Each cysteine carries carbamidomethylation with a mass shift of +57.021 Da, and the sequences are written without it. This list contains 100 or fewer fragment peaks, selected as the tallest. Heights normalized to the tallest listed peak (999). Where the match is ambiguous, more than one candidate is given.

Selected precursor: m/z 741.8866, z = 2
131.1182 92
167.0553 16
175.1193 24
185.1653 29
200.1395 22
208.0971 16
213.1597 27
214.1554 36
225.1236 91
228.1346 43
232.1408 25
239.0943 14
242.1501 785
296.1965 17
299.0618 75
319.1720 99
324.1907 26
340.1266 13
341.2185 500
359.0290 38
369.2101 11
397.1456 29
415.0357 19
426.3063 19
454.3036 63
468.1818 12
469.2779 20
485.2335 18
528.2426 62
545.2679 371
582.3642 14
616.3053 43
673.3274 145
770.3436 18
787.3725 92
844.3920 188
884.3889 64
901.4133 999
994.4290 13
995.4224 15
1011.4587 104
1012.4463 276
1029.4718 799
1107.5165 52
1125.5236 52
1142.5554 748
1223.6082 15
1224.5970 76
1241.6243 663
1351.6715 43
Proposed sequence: IQVLQGGNGAPESGR
Certainty: confident
Modifications: none; Monoisotopic mass: 1481.7587 Da; Precursor error: -0.0 ppm; Explained intensity: 94%; Cleavages seen: 12 of 14; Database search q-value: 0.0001; Protein's organism: Trichoplusia ni
Marked peaks: 901.4133 -> y10, 1029.4718 -> y11, 242.1501 -> b2, 1142.5554 -> y12, 1241.6243 -> y13, 341.2185 -> b3, 545.2679 -> y5, 1012.4463 -> y11-NH3, 844.3920 -> y9, 673.3274 -> y7, 1011.4587 -> y11-H2O, 319.1720 -> y3, 787.3725 -> y8, 225.1236 -> b2-NH3, 1224.5970 -> y13-NH3, 884.3889 -> y10-NH3, 454.3036 -> b4, 528.2426 -> y5-NH3, 1125.5236 -> y12-NH3, 1351.6715 -> y14-H2O, 228.1346 -> int. QV, 616.3053 -> y6, 214.1554 -> a2, 185.1653 -> int. VL-CO, 213.1597 -> int. VL, 324.1907 -> b3-NH3, 232.1408 -> y2, 175.1193 -> y1, 200.1395 -> int. QV-CO, 469.2779 -> int. QVLQ, 426.3063 -> a4, 770.3436 -> y8-NH3, 1223.6082 -> y13-H2O, 582.3642 -> b5

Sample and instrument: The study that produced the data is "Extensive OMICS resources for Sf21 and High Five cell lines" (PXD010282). Organisms in this study: Spodoptera frugiperda and Trichoplusia ni. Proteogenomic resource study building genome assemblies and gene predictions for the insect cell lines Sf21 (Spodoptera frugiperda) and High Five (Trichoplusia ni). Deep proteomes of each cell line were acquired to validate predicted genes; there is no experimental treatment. Recorded for this sample: strain: High Five; material: cells; extract: tryptic peptides, high pH reversed-phase prefractionated; method: MaxQuant Andromeda peak list, HCD FTMS. The digest was prepared with trypsin. Charge deconvolution was applied to those fragments whose charge was readable.